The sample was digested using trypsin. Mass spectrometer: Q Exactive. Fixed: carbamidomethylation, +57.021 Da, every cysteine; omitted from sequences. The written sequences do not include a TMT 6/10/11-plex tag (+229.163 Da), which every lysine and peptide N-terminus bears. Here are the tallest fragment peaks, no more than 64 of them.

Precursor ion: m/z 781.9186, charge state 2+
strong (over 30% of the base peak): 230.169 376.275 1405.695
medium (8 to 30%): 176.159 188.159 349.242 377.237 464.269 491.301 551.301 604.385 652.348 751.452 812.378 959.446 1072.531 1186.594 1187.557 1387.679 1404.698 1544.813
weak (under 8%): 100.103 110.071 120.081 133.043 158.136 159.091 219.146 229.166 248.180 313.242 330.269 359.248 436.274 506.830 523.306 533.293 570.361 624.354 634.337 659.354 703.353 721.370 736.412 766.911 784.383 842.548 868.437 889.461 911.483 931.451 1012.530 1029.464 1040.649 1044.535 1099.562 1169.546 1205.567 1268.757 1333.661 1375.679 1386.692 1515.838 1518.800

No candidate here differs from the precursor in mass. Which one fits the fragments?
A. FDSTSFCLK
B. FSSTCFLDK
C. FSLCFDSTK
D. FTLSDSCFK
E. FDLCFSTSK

B fits best. Match counts for b and y ions: 4 for A, 16 for B, 6 for C, 4 for D and 4 for E.

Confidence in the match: 0.99
Matched peaks:
ion	m/z
imm(F)	120.081
imm(C(cam))	133.043
whole tag	230.169
a1	349.242
y1-NH3	359.248
y1	376.275
b1	377.237
a2	436.274
b2	464.269
y2	491.301
a3	523.306
b3-H2O	533.293
b3	551.301
y3	604.385
a4	624.354
b4-H2O	634.337
b4	652.348
y4	751.452
a5	784.383
b5	812.378
y5	911.483
a6	931.451
b6	959.446
y6	1012.530
a7	1044.535
b7	1072.531
y7	1099.562
b8-H2O	1169.546
y8	1186.594
b8	1187.557